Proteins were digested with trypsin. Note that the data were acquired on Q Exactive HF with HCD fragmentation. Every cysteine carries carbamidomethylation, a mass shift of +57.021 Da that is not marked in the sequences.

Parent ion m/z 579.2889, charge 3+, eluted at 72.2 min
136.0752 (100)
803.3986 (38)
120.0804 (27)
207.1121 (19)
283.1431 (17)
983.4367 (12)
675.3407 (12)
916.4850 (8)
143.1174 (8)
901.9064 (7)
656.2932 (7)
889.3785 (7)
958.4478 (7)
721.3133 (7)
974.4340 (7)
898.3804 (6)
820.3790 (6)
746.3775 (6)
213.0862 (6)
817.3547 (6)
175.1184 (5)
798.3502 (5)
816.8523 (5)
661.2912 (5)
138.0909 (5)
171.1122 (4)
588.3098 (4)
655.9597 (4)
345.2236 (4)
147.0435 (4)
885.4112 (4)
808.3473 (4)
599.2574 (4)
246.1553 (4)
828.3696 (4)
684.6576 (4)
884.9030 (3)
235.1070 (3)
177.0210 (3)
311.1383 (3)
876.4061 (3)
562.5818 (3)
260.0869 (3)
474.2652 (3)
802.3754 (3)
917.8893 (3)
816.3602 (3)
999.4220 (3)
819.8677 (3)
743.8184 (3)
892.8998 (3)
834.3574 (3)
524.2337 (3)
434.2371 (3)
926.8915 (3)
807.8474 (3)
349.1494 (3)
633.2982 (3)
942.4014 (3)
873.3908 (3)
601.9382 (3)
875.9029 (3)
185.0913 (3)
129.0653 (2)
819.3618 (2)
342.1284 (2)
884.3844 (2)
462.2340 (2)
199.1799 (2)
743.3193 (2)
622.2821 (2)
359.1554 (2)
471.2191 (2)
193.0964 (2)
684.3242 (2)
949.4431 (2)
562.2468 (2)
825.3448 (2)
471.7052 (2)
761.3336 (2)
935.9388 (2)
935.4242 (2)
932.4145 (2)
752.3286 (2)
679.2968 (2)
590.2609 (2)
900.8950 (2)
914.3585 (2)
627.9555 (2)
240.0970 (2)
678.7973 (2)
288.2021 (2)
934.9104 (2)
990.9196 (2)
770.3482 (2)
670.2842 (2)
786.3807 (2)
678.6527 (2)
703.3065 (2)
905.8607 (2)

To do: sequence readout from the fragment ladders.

From precursor m/z 579.2889 and charge 3+, the neutral mass comes to 1734.845 Da.

y ions, from the C-terminus, starting at water plus a proton (19.018):
y1 175.1184: +156.1006 = R
y2 246.1553: +71.0369 = A
y3 345.2236: +99.0683 = V
y4 474.2652: +129.0416 = E
y5 588.3098: +114.0446 = N
y6 675.3407: +87.0309 = S
y7 746.3775: +71.0368 = A
y8 803.3986: +57.0211 = G
y9 916.4850: +113.0864 = L/I
Subtracting the last y ion from MH+: 819.37 = a gap, not read here

b series, read from the N-terminus, beginning at a proton (1.007):
b2 235.1070: +234.0997 = perhaps A + Y, or F + S, or H + P (order unknown)
b(n) 349.1494: +114.0424 = perhaps N, or G + G
b(n) 462.2340: +113.0846 = L/I
b(n) 721.3133: +259.0793 = perhaps C(+57.02) + V, or M + Q (order unknown)
b(n) 820.3790: +99.0657 = V

Reading, N- to C-terminus: <234.0997><114.0424>L<259.0793>VLGASNEVAR (unresolved stretches are given as masses). Read L as L or I.

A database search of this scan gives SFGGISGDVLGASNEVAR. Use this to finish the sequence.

234.0997 Da is SF, whose residues add up to 234.100.
114.0424 Da is GG, whose residues add up to 114.043.
259.0793 Da is SGD, whose residues add up to 259.080.
The peptide's calculated mass is 1734.854 Da.

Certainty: near certain
Peak labels: 120.0804 F immonium, 175.1184 y(1), 207.1121 a(2), 235.1070 b(2), 246.1553 y(2), 260.0869 internal-SGD, 345.2236 y(3), 349.1494 b(4), 359.1554 internal-SGDV, 434.2371 a(5), 462.2340 b(5), 474.2652 y(4), 588.3098 y(5), 675.3407 y(6), 703.3065 b(8)-H2O, 721.3133 b(8), 746.3775 y(7), 802.3754 b(9)-H2O, 803.3986 y(8), 820.3790 b(9), 916.4850 y(9)